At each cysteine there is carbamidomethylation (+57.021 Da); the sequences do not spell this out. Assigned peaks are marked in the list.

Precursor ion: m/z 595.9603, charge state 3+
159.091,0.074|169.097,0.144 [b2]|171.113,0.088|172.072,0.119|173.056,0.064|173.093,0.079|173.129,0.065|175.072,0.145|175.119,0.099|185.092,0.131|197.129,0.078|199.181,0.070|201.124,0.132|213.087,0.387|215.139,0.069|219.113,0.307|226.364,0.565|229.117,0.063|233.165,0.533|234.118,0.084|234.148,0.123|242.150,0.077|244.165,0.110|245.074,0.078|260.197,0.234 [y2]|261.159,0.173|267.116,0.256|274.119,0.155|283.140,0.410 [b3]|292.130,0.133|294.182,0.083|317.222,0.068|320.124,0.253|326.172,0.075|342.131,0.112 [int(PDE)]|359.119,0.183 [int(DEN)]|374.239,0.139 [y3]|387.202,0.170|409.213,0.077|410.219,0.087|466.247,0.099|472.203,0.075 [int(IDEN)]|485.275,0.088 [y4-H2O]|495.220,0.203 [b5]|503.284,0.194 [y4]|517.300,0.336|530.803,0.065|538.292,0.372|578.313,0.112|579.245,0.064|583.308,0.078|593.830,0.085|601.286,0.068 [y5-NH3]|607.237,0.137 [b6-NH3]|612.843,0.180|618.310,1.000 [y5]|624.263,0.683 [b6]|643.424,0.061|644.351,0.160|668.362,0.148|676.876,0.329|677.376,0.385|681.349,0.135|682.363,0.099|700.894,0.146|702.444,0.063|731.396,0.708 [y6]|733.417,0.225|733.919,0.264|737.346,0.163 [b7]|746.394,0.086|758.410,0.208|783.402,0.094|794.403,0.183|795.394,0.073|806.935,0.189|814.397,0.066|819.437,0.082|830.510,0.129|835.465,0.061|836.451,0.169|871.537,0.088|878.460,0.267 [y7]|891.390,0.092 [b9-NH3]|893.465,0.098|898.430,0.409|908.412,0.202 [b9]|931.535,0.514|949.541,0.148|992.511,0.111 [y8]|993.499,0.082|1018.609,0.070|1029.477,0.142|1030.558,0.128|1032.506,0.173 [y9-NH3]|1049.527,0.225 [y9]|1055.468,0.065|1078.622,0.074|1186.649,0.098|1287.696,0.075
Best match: PANPDEIGNFIDENLK (confidence 99%)
Mods: none | Formula: C78H120N20O28 | Monoisotopic mass: 1784.8581 Da | Intensity explained: 32% | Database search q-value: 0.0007 | Taxon: Homo sapiens | Precursor neutral mass: 1784.859 Da

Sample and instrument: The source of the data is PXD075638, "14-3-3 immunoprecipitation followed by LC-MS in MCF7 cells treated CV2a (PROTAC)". Sampled organism(s): Homo sapiens. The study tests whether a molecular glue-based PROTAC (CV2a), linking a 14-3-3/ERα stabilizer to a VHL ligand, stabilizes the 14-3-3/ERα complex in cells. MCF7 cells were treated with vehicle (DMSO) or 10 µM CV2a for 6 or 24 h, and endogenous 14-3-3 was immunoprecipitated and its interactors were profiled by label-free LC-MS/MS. Conditions of this sample: strain: MCF7; material: cells; extract: pan-14-3-3 immunoprecipitation. Digestion enzyme: trypsin. The instrument was Orbitrap Exploris 480, and the fragmentation method was HCD.